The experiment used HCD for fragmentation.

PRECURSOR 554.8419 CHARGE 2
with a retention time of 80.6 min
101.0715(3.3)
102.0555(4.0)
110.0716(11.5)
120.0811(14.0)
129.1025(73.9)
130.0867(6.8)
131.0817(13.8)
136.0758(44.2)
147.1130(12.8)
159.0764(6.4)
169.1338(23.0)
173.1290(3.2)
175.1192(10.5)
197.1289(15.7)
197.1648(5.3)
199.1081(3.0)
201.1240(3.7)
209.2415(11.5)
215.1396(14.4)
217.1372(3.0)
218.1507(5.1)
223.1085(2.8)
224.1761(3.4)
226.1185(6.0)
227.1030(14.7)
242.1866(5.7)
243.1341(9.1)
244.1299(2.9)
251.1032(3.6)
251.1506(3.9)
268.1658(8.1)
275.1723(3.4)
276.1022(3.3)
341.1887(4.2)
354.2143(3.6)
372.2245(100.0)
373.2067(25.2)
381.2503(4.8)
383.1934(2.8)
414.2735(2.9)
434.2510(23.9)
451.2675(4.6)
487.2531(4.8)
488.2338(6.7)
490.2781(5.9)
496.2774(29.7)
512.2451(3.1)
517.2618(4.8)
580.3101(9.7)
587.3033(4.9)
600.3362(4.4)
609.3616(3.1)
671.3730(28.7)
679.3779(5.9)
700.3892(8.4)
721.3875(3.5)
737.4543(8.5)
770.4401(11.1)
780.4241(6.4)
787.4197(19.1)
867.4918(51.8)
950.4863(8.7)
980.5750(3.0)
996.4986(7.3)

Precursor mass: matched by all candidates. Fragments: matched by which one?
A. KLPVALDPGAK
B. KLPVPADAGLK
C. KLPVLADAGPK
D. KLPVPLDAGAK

The answer is A, KLPVALDPGAK.

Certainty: 99%
Annotation: y4 372.2245, y1-18 129.1025, y9 867.4918, int PVALD 496.2774, y7 671.3730, y9^2 434.2510, y1 147.1130, y8 770.4401, b7 737.4543, int PVA 268.1658, y1-17 130.0867, int PGA 226.1185, b2 242.1866, y2 218.1507, int LPVA 381.2503, y5 487.2531, y6 600.3362, y2-17 201.1240, y4-18 354.2143, y3 275.1723, b2-18 224.1761, y10 980.5750, y5^2 244.1299, int LDPG 383.1934